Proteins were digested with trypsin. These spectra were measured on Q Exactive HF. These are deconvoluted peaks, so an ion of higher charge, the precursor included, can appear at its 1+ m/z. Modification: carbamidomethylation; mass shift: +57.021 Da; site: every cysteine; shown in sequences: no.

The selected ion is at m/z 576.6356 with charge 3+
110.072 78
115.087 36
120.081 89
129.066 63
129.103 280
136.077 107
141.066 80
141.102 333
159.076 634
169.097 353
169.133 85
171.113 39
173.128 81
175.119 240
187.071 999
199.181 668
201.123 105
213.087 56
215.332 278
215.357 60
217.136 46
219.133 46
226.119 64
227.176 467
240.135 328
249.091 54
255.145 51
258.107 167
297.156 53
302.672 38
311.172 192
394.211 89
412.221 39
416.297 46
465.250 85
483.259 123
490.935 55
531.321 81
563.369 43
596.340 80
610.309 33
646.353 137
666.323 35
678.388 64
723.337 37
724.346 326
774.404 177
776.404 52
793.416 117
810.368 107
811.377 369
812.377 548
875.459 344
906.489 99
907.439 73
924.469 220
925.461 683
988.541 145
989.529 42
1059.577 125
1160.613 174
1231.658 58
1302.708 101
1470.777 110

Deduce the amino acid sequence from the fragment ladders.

Precursor at m/z 576.6356 and 3+, hence neutral mass 1726.885 Da.

Take water plus a proton (19.018) as the start and read the y series from the C-terminus:
y1 175.119: +156.101 = R
y3 416.297: +241.178 = a gap consistent with K + L/I
y4 531.321: +115.024 = D
y5 646.353: +115.032 = D
y6 774.404: +128.051 = Q
y7 875.459: +101.055 = T
y8 988.541: +113.082 = L/I
y9 1059.577: +71.036 = A
y10 1160.613: +101.036 = T
y11 1231.658: +71.045 = A
y12 1302.708: +71.050 = A
How far from the last y ion to MH+? 425.18 = a gap that this step does not resolve

The b-ion series, read from the N-terminus, with a start of 1.007 (one proton):
b? 187.071: +186.064 = a gap consistent with W, or A + D, or E + G
b? 258.107: +71.036 = A

Between the cleavages of b 258.107 and y 1302.708, by the precursor mass: 168.08 = a gap consistent with A + P

From these steps alone: <186.064>A<168.08>AATALTQDD<241.178>R. L stands for leucine or isoleucine, which have the same mass.

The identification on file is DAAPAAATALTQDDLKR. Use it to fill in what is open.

Gap 186.064 -> DA (186.064)
Gap 168.08 -> PA (168.090)
Gap 241.178 -> LK (241.179)
Whole peptide: calculated 1726.885 Da, measured 1726.885.

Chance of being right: 99%
Fragment matches:
- 175.119: y1
- 416.297: y3
- 531.321: y4
- 646.353: y5
- 774.404: y6
- 875.459: y7
- 988.541: y8
- 1059.577: y9
- 1160.613: y10
- 1231.658: y11
- 1302.708: y12
- 1470.777: y14
- 490.935: y14^3+
- 187.071: b2
- 258.107: b3
- 159.076: a2
- 240.135: int AAP
- 311.172: int AAPA
- 412.221: int PAAAT